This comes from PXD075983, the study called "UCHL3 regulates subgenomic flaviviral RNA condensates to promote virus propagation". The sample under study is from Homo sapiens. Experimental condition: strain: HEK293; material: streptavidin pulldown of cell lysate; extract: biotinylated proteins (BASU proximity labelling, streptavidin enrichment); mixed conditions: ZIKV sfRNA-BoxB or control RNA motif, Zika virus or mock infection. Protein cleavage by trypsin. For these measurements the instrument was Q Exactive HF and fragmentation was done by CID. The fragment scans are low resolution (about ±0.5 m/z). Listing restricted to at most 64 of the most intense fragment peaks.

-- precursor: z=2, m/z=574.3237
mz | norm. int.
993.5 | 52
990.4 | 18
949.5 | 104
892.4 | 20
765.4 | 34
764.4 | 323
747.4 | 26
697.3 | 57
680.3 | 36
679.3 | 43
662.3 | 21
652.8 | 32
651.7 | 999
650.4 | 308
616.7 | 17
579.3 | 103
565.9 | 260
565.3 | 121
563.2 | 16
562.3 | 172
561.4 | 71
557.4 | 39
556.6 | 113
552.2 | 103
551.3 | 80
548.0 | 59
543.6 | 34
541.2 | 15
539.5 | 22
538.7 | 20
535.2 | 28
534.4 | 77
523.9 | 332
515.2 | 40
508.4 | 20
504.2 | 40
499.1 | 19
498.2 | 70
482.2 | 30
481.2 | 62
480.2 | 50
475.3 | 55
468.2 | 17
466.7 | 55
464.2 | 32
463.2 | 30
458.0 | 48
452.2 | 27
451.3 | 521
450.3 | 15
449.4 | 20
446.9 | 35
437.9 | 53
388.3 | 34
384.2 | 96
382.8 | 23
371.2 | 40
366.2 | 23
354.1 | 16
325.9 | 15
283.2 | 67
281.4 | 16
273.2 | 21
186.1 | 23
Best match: TPGQNAQK[+304.2071] (0.99)
Calculated monoisotopic mass: 1146.6318 Da | Explained intensity: 54% | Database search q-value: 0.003 | From protein: Eukaryotic translation initiation factor 4 gamma 2 (EIF4G2, P78344) | Location: 42-49 | Protein's organism: Homo sapiens | Observed mass: 1146.633 Da
Peak identities: b4-H2O = 366.2 | y4++ = 382.8 | b4 = 384.2 | y5++ = 446.9 | y1 = 451.3 | y1 isotope = 452.2 | y6++ = 475.3 | b5-H2O = 480.2 | b5-NH3 = 481.2 | b5 = 498.2 | b5 isotope = 499.1 | y7++ = 523.9 | b6-H2O = 551.3 | b6-NH3 = 552.2 | y2-H2O = 561.4 | y2-NH3 = 562.3 | y2-NH3 isotope = 563.2 | prec-H2O++ = 565.3 | y2 = 579.3 | y3 = 650.4 | b7-H2O = 679.3 | b7 = 697.3 | y4-NH3 = 747.4 | y4 = 764.4 | y4 isotope = 765.4 | y5 = 892.4 | y6 = 949.5